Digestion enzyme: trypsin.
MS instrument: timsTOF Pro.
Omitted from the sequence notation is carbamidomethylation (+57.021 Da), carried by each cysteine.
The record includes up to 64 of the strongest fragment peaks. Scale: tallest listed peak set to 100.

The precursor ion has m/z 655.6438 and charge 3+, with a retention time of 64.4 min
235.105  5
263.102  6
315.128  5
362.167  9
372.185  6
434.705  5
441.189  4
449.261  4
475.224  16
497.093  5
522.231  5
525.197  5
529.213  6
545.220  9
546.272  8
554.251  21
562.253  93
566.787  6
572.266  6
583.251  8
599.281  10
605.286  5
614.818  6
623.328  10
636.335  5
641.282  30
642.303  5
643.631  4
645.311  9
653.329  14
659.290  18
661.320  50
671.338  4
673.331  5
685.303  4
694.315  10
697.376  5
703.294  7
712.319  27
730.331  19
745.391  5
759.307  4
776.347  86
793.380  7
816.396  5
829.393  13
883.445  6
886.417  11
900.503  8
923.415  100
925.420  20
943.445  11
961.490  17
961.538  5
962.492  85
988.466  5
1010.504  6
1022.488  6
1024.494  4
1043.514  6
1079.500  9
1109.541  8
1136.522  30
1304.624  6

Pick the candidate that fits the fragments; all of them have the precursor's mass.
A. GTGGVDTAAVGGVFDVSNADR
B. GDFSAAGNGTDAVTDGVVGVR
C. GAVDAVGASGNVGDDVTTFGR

A: GTGGVDTAAVGGVFDVSNADR.

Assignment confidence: 99%
What each peak is: 235.105 int(FD-CO); 263.102 int(FD); 362.167 int(VFD); 372.185 b5; 475.224 y4; 545.220 y5-NH3; 562.253 y5; 641.282 b8-H2O; 645.311 y13-NH3^2+; 659.290 b8; 661.320 y6; 712.319 b9-H2O; 730.331 b9; 776.347 y7; 829.393 b10; 886.417 b11; 923.415 y8; 925.420 b12-H2O; 943.445 b12; 1022.488 y9; 1024.494 b13-H2O; 1079.500 y10; 1136.522 y11